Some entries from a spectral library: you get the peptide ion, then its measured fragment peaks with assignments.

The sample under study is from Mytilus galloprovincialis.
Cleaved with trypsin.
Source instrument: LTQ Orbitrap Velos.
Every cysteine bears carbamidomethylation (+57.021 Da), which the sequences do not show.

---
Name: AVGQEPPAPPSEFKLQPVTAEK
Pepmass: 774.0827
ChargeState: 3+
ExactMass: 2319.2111
mz_array: [186.088,786.431,171.113,785.931,644.364,266.151,143.118,195.114,448.242,169.134,169.061,918.499,686.353,209.093,258.146,411.189,169.098,315.130,197.129,129.103,298.104,245.162,347.194,147.113,241.083,314.136,927.494,298.176,306.145,781.431,167.119,175.119,530.261,227.103,173.093,276.153,363.204,215.141,282.144,755.407,228.135,181.098,558.260,242.151,201.088,285.156,240.135,281.077,212.141,485.235,199.109,187.144,737.400,356.194,136.076,258.108,575.285,167.082,772.428,296.125,185.092,885.506,840.426,383.197]
intensity_array: [100,94,88,81,80,61,59,57,50,48,42,38,36,35,34,34,32,31,30,26,26,26,25,24,24,24,22,22,21,21,19,19,19,19,18,18,18,18,18,18,17,17,17,17,16,16,16,16,15,15,15,15,15,15,15,14,14,14,14,13,13,13,13,13]
assignment: [null,"y14++ 13C","b2+","y14++","y6+","int. PPA","a2+",null,"y4+",null,null,"y17++","int. PPSEFK",null,"y2-H2O+","int. PPSE",null,"int. GQE",null,"y1-H2O+",null,null,"y3+","y1+",null,"int. PSE",null,"int. PVT",null,null,null,null,null,null,null,"y2+","int. PPAP",null,"int. PPS",null,"b3+",null,"int. PPSEF",null,null,"int. VGQ",null,null,null,"b5+",null,null,"y13++","b4+",null,null,null,null,"y7+","int. PSE-H2O",null,"y8+",null,null]
Match probability: 0.99

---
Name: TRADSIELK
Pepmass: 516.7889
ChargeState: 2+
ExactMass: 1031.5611
mz_array: [773.378,444.220,241.130,531.252,175.119,147.113,260.197,745.383,644.338,616.341,129.102,130.086,372.235,187.144,258.157,223.119,503.257,886.462,273.119,197.103,158.092,858.470,183.124,215.139,199.108,513.242,326.146,201.124,211.119,173.128,427.194,400.195,242.186,312.167,187.071,239.114,214.130,120.081,371.229,267.109,301.198,171.113,424.702,197.129,386.205,136.076,181.097,212.103,814.455,229.118,277.129,346.219,157.133,233.128,329.192,643.353,254.164,308.674,857.502,180.103,328.209,155.081,165.102,818.463]
intensity_array: [100,72,67,47,42,40,38,34,33,28,25,25,20,20,20,15,14,14,13,12,12,12,12,11,11,10,10,8,8,8,7,7,7,7,7,7,7,6,6,6,6,6,6,6,6,5,5,5,5,5,5,5,5,5,5,5,5,5,4,4,4,4,4,4]
assignment: ["b7+","b4+","b2-NH3+","b5+",null,"y1+","y2+","a7+","b6+","a6+","y1-H2O+","y1-NH3+",null,null,"b2+",null,"a5+","b8+",null,null,null,"a8+",null,null,null,"b5-H2O+",null,"int. SI",null,"int. SI-CO","b4-NH3+",null,"y2-H2O+","b3-NH3+","int. AD",null,null,null,"y3-H2O+",null,"a3+",null,null,null,null,null,null,null,null,null,null,null,null,null,"b3+",null,null,null,null,null,null,null,null,null]
Match probability: 0.99

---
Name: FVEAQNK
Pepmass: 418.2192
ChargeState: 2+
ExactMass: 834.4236
mz_array: [589.293,219.149,688.361,247.144,120.081,460.250,571.282,261.155,226.118,129.102,409.724,372.187,409.233,183.076,389.215,244.128,200.103,311.134,371.204,209.092,201.123,229.118,572.267,147.113,344.684,329.145,337.150,181.061,155.081,376.186,554.255,354.177,355.157,173.092,226.082,243.109,243.146,706.386,443.188,579.313,218.148,225.098,380.156,426.162,244.093]
intensity_array: [100,91,24,22,21,16,14,12,6,5,5,4,4,4,4,4,4,4,3,3,3,3,3,2,2,2,2,2,2,2,2,2,2,2,1,1,1,1,1,1,1,1,1,1,1]
assignment: ["y5+","a2+","y6+","b2+","imm(F)","y4+","y5-H2O+","y2+",null,"y1-H2O+",null,"y3-NH3+",null,null,"y3+","y2-NH3+","int. AQ","int. EAQ-H2O","y3-H2O+",null,"int. VE-CO","int. VE","y5-NH3+","y1+","y6++","int. EAQ",null,null,null,"b3+",null,null,null,null,null,"int. QN","y2-H2O+",null,"int. EAQN",null,null,null,null,null,null]
Match probability: 0.99

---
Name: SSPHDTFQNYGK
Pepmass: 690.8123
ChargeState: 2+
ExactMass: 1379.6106
mz_array: [186.123,235.119,204.134,214.118,1168.568,497.256,253.093,969.474,367.197,840.440,350.145,972.436,555.252,207.124,1097.529,762.658,147.076,136.076,175.119,626.302,166.061,200.103,240.134,169.097,481.238,246.144,1109.497,744.645,739.384,285.154,410.204,857.416,226.118,215.139,276.134,243.109,129.102,270.144,428.214,332.131,447.152,359.192,187.107,726.317,147.113,171.076,1080.505,250.118,451.195,195.087,303.177,629.270,278.111,341.180,187.144,110.071,183.077,951.469,743.312,226.082,609.300,756.371,480.229,354.140]
intensity_array: [100,63,51,45,36,32,31,28,27,27,25,23,23,23,20,20,19,18,17,17,15,15,15,15,15,15,13,13,13,13,12,12,12,11,10,10,10,9,8,8,8,8,8,8,8,8,8,7,7,7,7,7,7,7,7,7,7,6,6,6,6,6,6,6]
assignment: ["y2-H2O+",null,"y2+",null,null,null,null,null,"y3+",null,"int. PHD","y8+","y9++",null,null,null,"a2+","imm(Y)",null,null,null,null,null,null,"y4+",null,"y9+",null,null,null,null,"y7+",null,null,null,null,"y1-H2O+",null,null,null,null,null,"y2-NH3+","int. PHDTFQ","y1+",null,null,null,"int. PHDT",null,null,null,null,null,null,"imm(H)",null,null,null,null,"y5+","y6+",null,"int. HDT"]
Match probability: 0.99